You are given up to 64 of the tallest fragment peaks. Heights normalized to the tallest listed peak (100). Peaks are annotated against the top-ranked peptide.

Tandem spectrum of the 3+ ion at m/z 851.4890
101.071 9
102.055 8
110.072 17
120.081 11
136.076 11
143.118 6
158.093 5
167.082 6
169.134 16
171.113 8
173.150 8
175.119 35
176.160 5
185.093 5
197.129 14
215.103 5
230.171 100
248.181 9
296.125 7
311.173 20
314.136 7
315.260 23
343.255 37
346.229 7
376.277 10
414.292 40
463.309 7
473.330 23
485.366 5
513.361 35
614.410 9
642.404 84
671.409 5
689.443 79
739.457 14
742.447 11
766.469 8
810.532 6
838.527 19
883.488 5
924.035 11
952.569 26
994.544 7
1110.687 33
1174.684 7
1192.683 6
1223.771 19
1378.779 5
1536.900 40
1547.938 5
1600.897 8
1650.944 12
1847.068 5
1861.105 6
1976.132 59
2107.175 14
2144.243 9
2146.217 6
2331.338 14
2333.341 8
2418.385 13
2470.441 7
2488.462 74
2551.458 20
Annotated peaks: [(102.055, "E immonium"), (158.093, "y1-NH3"), (175.119, "y1"), (230.171, "intact tag"), (296.125, "internal PSE-H2O"), (311.173, "internal PVN"), (314.136, "internal PSE"), (315.260, "a1"), (343.255, "b1"), (414.292, "b2"), (485.366, "a3"), (513.361, "b3"), (614.410, "a4"), (642.404, "b4"), (739.457, "b5"), (810.532, "a6"), (838.527, "b6"), (952.569, "b7"), (1110.687, "y8-CH4SO"), (1174.684, "y8"), (1223.771, "y9-CH4SO"), (1378.779, "b11"), (1536.900, "y12-CH4SO"), (1600.897, "y12"), (1650.944, "y13-CH4SO"), (1847.068, "y15-CH4SO"), (2144.243, "b16-CH4SO"), (2146.217, "y18-CH4SO")]
Putative peptide: [TMT6plex]-IAVEPVNPSELPK[TMT6plex]M[Oxidation]LDGLR
Certainty: 0.99
Other candidates: nothing close
Formula: C108[13C]8H196N26[15N]2O33S
Precursor mass error: +0.1 ppm
Cleavages seen: 9 of 18
Protein: 116 kDa U5 small nuclear ribonucleoprotein component (EFTUD2, Q15029)
Species: Homo sapiens
Measured neutral mass: 2551.445 Da
Order taken from the database: P8-L11, P12-L18

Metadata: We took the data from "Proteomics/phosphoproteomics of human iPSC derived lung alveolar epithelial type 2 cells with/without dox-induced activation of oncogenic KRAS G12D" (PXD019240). The sample is from Homo sapiens. Experimental condition: strain: iPSC line with NKX2-1 GFP and SFTPC tdTomato reporters; material: iPSC-derived alveolar epithelial type 2 cells; genotype: doxycycline-inducible KRAS G12D in AAVS1; extract: whole proteome; tmt mix: doxycycline vs vehicle. The proteins had been digested by trypsin. For these measurements the instrument was Q Exactive HF-X. Fragment peaks have been charge-reduced to 1+ wherever their charge could be determined.